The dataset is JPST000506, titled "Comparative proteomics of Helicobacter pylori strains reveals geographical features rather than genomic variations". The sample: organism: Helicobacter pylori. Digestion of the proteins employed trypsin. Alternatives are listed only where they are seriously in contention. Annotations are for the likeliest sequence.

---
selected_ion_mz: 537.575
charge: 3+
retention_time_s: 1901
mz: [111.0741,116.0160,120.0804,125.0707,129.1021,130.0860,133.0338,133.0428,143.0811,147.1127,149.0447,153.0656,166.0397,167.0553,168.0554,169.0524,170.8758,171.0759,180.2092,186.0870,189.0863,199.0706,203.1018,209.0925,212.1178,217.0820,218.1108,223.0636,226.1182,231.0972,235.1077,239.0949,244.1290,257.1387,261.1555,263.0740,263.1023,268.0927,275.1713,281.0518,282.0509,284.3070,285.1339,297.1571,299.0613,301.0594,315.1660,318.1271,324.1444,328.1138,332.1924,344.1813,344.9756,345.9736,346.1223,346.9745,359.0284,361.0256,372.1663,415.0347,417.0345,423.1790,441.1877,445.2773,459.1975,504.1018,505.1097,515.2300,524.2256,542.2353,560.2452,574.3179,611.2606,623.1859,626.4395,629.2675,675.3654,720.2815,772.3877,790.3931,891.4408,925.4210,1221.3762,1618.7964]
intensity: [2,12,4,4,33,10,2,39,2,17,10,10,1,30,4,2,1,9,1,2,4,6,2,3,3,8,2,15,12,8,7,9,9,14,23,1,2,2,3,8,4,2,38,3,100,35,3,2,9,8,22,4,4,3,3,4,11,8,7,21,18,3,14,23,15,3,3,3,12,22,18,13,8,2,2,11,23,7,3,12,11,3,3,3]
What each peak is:
mz,ion
133.0428,immonium C(cam)
285.1339,b2
129.1021,y1-H2O
675.3654,y6
445.2773,y4
261.1555,y2
332.1924,y3
542.2353,b5-H2O
560.2452,b5
147.1127,y1
459.1975,b4
257.1387,a2
441.1877,b4-H2O
574.3179,y5
790.3931,y7
891.4408,y8
130.0860,y1-NH3
244.1290,y2-NH3
328.1138,DTE-H2O internal
372.1663,b3
720.2815,b6
344.1813,TEL internal
120.0804,immonium F
346.1223,DTE internal
772.3877,y7-H2O
315.1660,y3-NH3
318.1271,TDT internal
Rank 1: HFSSTC(+57.02)TDTELANK
Match probability: 99%
Theoretical neutral mass: 1609.7042 Da | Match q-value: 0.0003 | Neutral mass: 1609.703 Da